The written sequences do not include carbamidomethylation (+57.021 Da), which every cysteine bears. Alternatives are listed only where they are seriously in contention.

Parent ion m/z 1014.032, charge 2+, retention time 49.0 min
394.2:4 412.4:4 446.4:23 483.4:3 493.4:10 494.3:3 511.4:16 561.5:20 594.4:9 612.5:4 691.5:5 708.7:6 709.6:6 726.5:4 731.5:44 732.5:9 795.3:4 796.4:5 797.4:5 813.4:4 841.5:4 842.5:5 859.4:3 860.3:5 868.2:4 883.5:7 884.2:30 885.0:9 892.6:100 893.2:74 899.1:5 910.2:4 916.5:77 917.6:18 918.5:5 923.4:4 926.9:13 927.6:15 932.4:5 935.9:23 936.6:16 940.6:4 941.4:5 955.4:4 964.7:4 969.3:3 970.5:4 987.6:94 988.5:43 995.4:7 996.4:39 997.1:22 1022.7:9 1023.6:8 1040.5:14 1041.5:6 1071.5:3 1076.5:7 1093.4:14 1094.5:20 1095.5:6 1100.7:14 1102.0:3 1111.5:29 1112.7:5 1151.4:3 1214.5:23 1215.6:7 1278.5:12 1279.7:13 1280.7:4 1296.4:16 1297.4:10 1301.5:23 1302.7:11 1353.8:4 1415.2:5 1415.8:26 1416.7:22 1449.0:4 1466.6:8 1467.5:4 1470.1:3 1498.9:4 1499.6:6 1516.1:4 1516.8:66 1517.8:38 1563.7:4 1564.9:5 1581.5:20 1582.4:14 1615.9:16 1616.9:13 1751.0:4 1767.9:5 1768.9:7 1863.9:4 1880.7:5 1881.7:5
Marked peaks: y3 +WLK (446.4), y4 +D (561.5), y6 +GL (731.5), y7 +Q (859.4), y8 +G (916.5), y9 +A (987.6), y10 +I (1100.7), y11 +N (1214.5), y12 +S (1301.5), y13 +N (1415.8), y14 +T (1516.8), y15 +V (1615.9), y17(2+) +PA (892.6), y18(2+) +S (935.9), y19(2+) +G (964.7), b5 (412.4), b6 +V (511.4), b7 +T (612.5), b8 +N (726.5), b9 +S (813.4), b10 +N (927.6), b11 +I (1040.5), b12 +A (1111.5), b15 +GQG (1353.8), b16 +L (1466.6), b18 +DW (1767.9), y7-H2O (841.5), y7-NH3 (842.5), y9-NH3 (970.5), y14-H2O (1498.9), b5-H2O (394.2), b6-H2O (493.4), b7-H2O (594.4), b8-NH3 (709.6), b9-H2O (795.3), b9-NH3 (796.4), b11-H2O (1022.7), b12-NH3 (1094.5), b14-H2O (1278.5), b14-NH3 (1279.7), b17-H2O (1563.7), b17-NH3 (1564.9), b18-NH3 (1751.0), b19-NH3 (1863.9), a6 (483.4), b6-H2O M+1 (494.3), y6 M+1 (732.5), y8 M+1 (917.6), y9 M+1 (988.5), b11 M+1 (1041.5), b12-NH3 M+1 (1095.5), b12 M+1 (1112.7), y11 M+1 (1215.6), b14-NH3 M+1 (1280.7), y12 M+1 (1302.7), y13 M+1 (1416.7), b16 M+1 (1467.5), y14 M+1 (1517.8), y15 M+1 (1616.9)
Leading candidate: VGSPAVTNSNIAGQGLDWLK (confidence 99%)
Intensity explained: 70%; Residues the ladder does not order: P4-A5, L19-K20

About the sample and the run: Taxonomy: Verticillium longisporum. The sample: strain: Vl43; material: culture supernatant (exoproteome); medium: simulated xylem medium; time: 4 days in test medium after 4 days pre-culture. Proteolytic enzyme: trypsin. Measured on LTQ Orbitrap Velos (CID). Fragment m/z values are accurate only to about 0.5.